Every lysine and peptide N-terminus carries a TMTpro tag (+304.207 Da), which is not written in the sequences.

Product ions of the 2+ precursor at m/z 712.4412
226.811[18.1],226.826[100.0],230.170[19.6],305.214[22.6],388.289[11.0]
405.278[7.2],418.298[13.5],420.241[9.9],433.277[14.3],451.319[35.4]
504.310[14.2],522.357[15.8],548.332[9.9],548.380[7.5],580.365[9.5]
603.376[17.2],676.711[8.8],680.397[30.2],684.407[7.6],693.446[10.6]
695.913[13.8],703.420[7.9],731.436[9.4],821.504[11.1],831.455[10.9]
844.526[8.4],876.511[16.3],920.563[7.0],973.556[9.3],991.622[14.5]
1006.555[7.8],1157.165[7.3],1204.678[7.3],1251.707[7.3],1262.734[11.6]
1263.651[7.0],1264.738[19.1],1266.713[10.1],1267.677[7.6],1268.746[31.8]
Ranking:
1) QAVQIEK - secure
PTMs: only the fixed ones; Calculated monoisotopic mass: 1422.8692 Da; Neutral mass: 1422.868 Da; Order not fixed by the main ion series: none
Explained peaks: 305.214 [cleaved tag]; 405.278 [a1]; 433.277 [b1]; 451.319 [y1]; 504.310 [b2]; 580.365 [y2]; 603.376 [b3]; 693.446 [y3]; 731.436 [b4]; 821.504 [y4]; 844.526 [b5]; 920.563 [y5]; 973.556 [b6]; 991.622 [y6]

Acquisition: The sample was digested using trypsin. These spectra were measured on Orbitrap Fusion Lumos.